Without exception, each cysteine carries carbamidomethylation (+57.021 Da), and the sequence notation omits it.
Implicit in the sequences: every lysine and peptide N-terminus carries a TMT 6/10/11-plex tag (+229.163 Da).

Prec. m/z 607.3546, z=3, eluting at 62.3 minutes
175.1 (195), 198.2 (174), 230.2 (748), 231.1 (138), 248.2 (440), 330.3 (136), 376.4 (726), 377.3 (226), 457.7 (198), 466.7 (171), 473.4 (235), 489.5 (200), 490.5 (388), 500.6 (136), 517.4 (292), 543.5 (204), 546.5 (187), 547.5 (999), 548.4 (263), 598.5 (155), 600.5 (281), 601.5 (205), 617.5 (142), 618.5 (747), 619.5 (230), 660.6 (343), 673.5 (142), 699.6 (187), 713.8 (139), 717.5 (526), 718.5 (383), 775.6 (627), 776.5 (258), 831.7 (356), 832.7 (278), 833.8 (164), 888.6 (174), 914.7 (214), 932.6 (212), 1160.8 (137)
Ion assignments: 376.4 y1, 490.5 y2, 547.5 y3, 660.6 y4, 775.6 y5, 888.6 y6, 517.4 b3, 618.5 b4, 717.5 b5, 831.7 b6, 932.6 b7, 466.7 b7^2, 1160.8 b9, 473.4 y2-NH3, 543.5 y8-H2O^2, 600.5 b4-H2O, 699.6 b5-H2O, 489.5 a3, 377.3 y1 13C, 548.4 y3 13C, 619.5 b4 13C, 776.5 y5 13C
Best hit: STVTVNTIDLGNK [99%]
Modifications: only the fixed ones
Chemical formula: C73[13C]8H140N18[15N]2O26
Calculated mass: 1819.0457 Da
Precursor mass error: -2.0 ppm
Matched intensity: 65%
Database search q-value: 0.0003
Protein match: Inositol 1,4,5-trisphosphate-gated calcium channel ITPR2 (ITPR2, Q14571)
Residues: 1823-1835
Protein's organism: Homo sapiens
Neutral mass: 1819.042 Da

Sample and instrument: The sample derives from Homo sapiens. The proteins were cleaved with trypsin. The instrument in this experiment was Orbitrap Fusion; ions were fragmented by HCD. Low-resolution MS/MS; allow 0.5 m/z on fragment masses.